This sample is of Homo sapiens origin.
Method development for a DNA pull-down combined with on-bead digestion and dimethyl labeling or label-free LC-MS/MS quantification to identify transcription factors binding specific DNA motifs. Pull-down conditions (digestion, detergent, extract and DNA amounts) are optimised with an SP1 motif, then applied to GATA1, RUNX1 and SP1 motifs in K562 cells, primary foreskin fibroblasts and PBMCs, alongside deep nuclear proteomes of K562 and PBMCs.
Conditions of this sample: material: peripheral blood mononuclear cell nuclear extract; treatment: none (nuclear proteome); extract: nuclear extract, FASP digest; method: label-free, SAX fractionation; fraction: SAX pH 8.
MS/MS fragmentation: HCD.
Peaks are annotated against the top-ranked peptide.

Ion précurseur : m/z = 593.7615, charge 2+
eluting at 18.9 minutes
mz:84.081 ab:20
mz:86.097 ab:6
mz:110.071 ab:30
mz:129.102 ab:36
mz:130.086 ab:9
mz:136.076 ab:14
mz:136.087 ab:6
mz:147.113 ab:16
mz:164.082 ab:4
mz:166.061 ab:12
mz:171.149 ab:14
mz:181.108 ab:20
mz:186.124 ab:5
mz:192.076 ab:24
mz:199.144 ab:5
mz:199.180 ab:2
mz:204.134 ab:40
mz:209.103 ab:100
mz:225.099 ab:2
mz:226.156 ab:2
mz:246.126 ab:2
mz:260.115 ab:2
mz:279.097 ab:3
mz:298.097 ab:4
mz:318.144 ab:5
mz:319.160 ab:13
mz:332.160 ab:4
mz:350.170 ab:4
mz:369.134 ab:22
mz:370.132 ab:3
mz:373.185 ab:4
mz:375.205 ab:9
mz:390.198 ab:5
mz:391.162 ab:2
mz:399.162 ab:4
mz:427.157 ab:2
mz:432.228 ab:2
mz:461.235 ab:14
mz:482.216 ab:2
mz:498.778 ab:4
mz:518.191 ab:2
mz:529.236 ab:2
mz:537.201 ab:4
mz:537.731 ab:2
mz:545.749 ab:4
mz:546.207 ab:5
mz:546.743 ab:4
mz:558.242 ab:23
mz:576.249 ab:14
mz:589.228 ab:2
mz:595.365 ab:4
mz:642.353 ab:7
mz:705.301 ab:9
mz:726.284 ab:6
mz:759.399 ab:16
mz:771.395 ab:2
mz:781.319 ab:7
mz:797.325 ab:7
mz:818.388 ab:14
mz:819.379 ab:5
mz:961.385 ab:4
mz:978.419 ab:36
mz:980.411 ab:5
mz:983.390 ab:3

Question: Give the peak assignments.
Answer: 147.113 y1+ +K; 204.134 y2+ +G; 319.160 y3+ +D; 390.198 y4+ +A; 461.235 y5+ +A; 705.301 y7+ +ED; 818.388 y8+ +L; 978.419 y9+ +C(+57.02); 558.242 y10++ +H; 209.103 b2+ +AH; 369.134 b3+ +C(+57.02); 482.216 b4+ +L; 726.284 b6+ +ED; 797.325 b7+ +A; 399.162 b7++; 983.390 b9+ +AD; 129.102 y1-H2O+; 130.086 y1-NH3+; 186.124 y2-H2O+; 961.385 y9-NH3+; 181.108 a2+; 298.097 internal HC(+57.02); 518.191 internal C(+57.02)LED; 84.081 K-NH3 immonium; 86.097 L/I immonium; 110.071 H immonium

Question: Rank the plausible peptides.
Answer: AHC(+57.02)LEDAADGK (near certain, 99%)

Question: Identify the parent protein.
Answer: Complement factor D (CFD, P00746), residues 65 to 75.

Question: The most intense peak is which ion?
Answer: m/z 209.103, ion b2+, the first 2 residues (AH), charge 1+.